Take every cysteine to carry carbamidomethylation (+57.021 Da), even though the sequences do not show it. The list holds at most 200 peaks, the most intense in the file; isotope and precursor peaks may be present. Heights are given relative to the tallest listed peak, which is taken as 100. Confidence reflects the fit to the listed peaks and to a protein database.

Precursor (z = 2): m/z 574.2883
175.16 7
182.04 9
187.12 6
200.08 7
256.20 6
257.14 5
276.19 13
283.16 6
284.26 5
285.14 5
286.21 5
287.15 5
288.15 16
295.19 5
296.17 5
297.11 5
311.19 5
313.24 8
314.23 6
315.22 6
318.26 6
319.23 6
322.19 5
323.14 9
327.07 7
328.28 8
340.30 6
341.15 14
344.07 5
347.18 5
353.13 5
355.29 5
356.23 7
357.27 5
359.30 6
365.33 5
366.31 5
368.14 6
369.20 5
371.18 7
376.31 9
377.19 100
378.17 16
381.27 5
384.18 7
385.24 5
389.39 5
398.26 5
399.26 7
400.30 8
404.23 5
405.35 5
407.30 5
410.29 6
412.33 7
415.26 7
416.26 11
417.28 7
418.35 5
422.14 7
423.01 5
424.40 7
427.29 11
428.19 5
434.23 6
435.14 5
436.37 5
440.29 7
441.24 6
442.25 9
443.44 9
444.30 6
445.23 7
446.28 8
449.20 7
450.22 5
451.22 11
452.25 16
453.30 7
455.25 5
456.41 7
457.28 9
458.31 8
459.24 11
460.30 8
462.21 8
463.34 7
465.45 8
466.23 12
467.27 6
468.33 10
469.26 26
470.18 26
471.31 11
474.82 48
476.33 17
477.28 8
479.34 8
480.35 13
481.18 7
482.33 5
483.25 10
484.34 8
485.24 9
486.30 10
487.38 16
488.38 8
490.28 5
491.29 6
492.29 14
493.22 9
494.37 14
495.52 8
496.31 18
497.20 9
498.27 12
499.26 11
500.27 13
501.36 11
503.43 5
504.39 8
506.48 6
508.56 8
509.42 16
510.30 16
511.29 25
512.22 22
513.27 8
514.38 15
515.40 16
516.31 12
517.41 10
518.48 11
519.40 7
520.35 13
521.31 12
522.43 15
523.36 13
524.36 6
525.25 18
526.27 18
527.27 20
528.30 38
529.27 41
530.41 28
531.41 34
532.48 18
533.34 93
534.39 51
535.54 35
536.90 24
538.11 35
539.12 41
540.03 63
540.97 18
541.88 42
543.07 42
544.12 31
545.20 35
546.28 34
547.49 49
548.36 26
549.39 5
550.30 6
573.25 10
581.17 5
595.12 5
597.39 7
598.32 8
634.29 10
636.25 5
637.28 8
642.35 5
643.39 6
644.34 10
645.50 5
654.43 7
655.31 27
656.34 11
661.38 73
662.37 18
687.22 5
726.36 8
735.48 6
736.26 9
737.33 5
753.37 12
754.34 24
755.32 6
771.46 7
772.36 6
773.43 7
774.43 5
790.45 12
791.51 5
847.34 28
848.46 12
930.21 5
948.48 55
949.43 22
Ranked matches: {"QATGEQGVTTR": "99%"}
PTMs: none
Calculated monoisotopic mass: 1146.5629 Da
Precursor mass error: -0.8 ppm
Explained intensity: 26%
Cleavages seen: 9 of 10
Source protein: Mitochondrial carrier protein (TCDM_07721, V5BE12)
Residues: 222-232
Species: Trypanosoma cruzi
Order taken from the database: Q1-A2
Peak labels: 175.16 (y1) | 182.04 (b2-H2O) | 200.08 (b2) | 276.19 (y2) | 283.16 (b3-H2O) | 341.15 (b4-NH3) | 377.19 (y3) | 378.17 (y3 iso1) | 459.24 (y4-NH3 or a5) | 474.82 (y9^2) | 476.33 (y4) | 533.34 (y5) | 643.39 (y6-H2O) | 644.34 (y6-NH3 or a7) | 655.31 (b7-NH3) | 656.34 (b7-NH3 iso1) | 661.38 (y6) | 662.37 (y6 iso1) | 753.37 (b8-H2O) | 754.34 (b8-NH3) | 755.32 (b8-NH3 iso1) | 771.46 (b8) | 773.43 (y7-NH3) | 790.45 (y7) | 791.51 (y7 iso1) | 847.34 (y8) | 848.46 (y8 iso1) | 948.48 (y9) | 949.43 (y9 iso1)

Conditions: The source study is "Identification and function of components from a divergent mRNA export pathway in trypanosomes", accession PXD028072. The specimen is from Trypanosoma cruzi Dm28c. Recorded for this sample: strain: Dm28c; genotype: wild type. The sample was digested using trypsin. The data come from LTQ Orbitrap XL ETD. Fragment masses are of low resolution, good to about 0.5 m/z.